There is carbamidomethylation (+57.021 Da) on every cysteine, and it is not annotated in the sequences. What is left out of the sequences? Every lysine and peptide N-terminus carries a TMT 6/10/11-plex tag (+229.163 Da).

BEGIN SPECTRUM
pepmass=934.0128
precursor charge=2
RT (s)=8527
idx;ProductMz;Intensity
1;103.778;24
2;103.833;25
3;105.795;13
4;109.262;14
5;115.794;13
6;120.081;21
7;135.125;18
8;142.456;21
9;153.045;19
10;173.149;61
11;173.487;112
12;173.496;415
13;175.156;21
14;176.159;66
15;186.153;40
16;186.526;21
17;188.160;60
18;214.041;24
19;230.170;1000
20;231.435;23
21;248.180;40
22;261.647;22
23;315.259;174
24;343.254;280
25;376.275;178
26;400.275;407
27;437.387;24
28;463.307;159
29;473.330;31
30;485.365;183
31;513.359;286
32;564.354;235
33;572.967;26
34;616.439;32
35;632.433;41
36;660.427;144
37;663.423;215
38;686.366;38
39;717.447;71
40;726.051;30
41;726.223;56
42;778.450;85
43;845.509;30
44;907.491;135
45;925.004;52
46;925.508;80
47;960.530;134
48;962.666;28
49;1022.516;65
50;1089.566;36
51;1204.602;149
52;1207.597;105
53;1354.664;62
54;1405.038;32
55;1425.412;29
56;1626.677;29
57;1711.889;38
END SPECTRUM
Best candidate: IGIFGQDEDVTSK
Confidence: 99%
Modifications: only the fixed ones | Monoisotopic mass: 1866.0140 Da | Precursor mass error: -1.6 ppm | Explained intensity: 74% | Cleavages seen: 12 of 12 | Observed mass: 1866.011 Da
Annotation:
230.170 cleaved tag
400.275 b2
513.359 b3
343.254 b1
564.354 y3
663.423 y4
485.365 a3
376.275 y1
315.259 a1
463.307 y2
1204.602 b9
660.427 b4
907.491 y6
960.530 b7
1207.597 y9
778.450 y5
925.508 precursor-NH3++
717.447 b5
1022.516 y7
1354.664 y10
925.004 precursor-H2O++
632.433 a4
845.509 b6
120.081 Imm-F

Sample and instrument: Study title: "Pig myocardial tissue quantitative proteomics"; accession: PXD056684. Sample origin: Sus scrofa domesticus. The sample: strain: Large White; material: myocardial tissue. Proteins were proteolysed with trypsin. Acquisition details: instrument Orbitrap Fusion, fragmentation HCD.